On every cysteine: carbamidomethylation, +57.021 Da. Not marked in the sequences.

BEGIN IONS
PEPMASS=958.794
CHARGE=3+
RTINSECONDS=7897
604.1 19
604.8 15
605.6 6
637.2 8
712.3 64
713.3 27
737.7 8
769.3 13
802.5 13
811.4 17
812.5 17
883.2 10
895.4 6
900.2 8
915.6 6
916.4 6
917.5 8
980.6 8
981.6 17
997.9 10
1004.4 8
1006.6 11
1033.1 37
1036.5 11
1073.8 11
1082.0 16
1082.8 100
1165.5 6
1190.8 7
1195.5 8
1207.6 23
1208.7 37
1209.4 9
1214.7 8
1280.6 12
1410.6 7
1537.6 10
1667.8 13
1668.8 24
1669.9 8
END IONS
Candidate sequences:
1. DATAQMAILQFMSAGMPEVAVPVTVHC - 90%
PTMs: only the fixed ones; Molecular formula: C124H200N32O38S4; Theoretical neutral mass: 2873.3584 Da; Intensity explained: 38%; Organism: Schizosaccharomyces pombe; Precursor neutral mass: 2873.360 Da
Assigned peaks: 712.3: y6, 811.4: y7, 981.6: y9, 1207.6: y11, 980.6: y18^2, 802.5: b8, 915.6: b9, 1190.8: b11, 769.3: b15^2, 1667.8: b16, 883.2: b17^2, 1082.0: b21^2, 1280.6: b25^2, 713.3: y6+i

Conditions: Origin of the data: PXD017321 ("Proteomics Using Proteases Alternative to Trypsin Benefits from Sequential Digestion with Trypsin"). organism=Schizosaccharomyces pombe OY26. Experimental condition: strain: oy26; material: whole cell lysate; extract: in-gel digest with AspN. Peptides were generated by digestion with Asp-N. Instrument: LTQ Orbitrap Elite, CID. Fragment tolerance: 0.5 m/z.